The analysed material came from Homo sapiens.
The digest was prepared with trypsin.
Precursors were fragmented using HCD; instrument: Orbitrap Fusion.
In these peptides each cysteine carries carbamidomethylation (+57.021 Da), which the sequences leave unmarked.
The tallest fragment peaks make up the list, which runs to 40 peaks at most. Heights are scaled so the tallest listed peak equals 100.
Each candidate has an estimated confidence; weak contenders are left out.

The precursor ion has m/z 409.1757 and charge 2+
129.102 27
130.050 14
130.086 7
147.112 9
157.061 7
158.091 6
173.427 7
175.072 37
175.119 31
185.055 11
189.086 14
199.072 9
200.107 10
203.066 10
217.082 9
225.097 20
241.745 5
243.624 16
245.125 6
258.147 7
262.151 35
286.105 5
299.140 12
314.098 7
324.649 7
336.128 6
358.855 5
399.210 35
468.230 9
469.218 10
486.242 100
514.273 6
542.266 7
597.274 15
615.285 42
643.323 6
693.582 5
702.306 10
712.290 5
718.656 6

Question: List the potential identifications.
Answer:
1) DSESHSR (confidence 99%)

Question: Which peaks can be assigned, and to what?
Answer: 486.24 is y4, 615.29 is y5, 175.07 is a2, 262.15 is y2, 399.21 is y3, 175.12 is y1, 225.10 is int(SH), 243.62 is y4^2+, 597.27 is y5-18, 189.09 is int(SE-28), 299.14 is y5-18^2+, 185.06 is b2-18, 203.07 is b2, 469.22 is y4-17, 468.23 is y4-18, 199.07 is int(SE-18), 217.08 is int(SE), 314.10 is b3-18, 245.13 is y2-17, 158.09 is y1-17

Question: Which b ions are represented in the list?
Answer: b2.

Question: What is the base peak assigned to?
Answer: That peak, m/z 486.242, is y4: the last 4 residues (SHSR), charge 1+.

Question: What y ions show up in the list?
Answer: y1, y2, y3, y4 and y5.